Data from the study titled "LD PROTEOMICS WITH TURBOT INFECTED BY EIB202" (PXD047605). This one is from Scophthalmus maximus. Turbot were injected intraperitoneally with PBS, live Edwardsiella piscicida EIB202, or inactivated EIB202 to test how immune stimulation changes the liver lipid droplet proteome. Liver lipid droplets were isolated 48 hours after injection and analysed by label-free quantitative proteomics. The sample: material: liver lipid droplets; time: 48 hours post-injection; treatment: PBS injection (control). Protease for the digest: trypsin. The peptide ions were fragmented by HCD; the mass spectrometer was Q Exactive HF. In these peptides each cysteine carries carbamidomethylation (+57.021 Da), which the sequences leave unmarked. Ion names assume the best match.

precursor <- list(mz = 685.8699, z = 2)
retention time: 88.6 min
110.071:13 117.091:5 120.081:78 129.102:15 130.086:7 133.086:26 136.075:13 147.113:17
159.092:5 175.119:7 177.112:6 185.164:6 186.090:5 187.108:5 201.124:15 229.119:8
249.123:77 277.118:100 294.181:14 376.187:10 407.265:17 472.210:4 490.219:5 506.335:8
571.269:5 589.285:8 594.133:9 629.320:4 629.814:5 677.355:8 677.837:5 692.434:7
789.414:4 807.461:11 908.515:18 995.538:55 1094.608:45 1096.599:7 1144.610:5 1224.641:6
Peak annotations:
mz,ion
147.113,y1 +K
294.181,y2 +F
407.265,y3 +L
506.335,y4 +V
692.434,y6 +SV
807.461,y7 +D
908.515,y8 +T
995.538,y9 +S
1094.608,y10 +V
277.118,b2 +FE
376.187,b3 +V
129.102,y1-H2O
130.086,y1-NH3
249.123,a2
677.355,p-NH3++
187.108,int. VS
201.124,int. EV-CO
229.119,int. EV
120.081,imm. F
Likeliest peptide: FEVSTDSVVLFK - 0.90
PTMs: none; Elemental formula: C64H99N13O20; Calculated mass: 1369.7129 Da; Intensity explained: 77%; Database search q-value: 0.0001; Observed mass: 1369.725 Da